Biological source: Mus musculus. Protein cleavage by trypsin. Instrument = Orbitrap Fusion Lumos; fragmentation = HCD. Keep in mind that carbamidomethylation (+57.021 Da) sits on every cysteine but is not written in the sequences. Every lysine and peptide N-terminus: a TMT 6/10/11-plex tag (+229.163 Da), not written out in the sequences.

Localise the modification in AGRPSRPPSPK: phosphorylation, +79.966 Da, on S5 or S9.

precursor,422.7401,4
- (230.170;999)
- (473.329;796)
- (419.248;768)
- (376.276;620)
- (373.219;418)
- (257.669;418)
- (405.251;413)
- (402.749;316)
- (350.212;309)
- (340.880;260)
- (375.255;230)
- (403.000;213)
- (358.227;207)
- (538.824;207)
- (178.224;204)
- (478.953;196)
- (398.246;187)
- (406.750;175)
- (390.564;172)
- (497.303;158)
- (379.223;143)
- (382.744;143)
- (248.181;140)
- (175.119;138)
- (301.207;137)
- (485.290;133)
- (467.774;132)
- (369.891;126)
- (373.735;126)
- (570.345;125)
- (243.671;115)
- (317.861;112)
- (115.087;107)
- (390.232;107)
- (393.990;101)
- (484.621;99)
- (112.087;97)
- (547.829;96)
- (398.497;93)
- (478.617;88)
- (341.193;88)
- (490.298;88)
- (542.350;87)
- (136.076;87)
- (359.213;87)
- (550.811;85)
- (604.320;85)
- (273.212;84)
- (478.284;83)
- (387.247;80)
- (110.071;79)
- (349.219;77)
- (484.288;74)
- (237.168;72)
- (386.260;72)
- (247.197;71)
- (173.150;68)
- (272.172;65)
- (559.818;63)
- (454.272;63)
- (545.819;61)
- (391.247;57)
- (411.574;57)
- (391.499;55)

The location is S9: AGRPSRPPS[Phospho]PK. The evidence from b7^3 at 317.861 and b8^3 at 350.212 fits S9 and not S5.

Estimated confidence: 0.85
Alternative assignments: AGRPS[Phospho]RPPSPK 0.10
Fragment matches (first sequence): [(230.170, "tag ion"), (473.329, "y2"), (419.248, "b6-NH3^2"), (376.276, "y1"), (257.669, "b3^2"), (350.212, "b8^3"), (358.227, "b2"), (538.824, "y8-H3PO4^2"), (398.246, "p-H3PO4^4"), (497.303, "b3-NH3"), (301.207, "b1"), (467.774, "b7-NH3^2"), (317.861, "b7^3"), (112.087, "R-NH3 immonium"), (398.497, "p-H3PO4^4 M+1"), (341.193, "RPS internal"), (490.298, "y7-H3PO4^2"), (542.350, "y3-H3PO4"), (273.212, "a1"), (237.168, "y2^2")]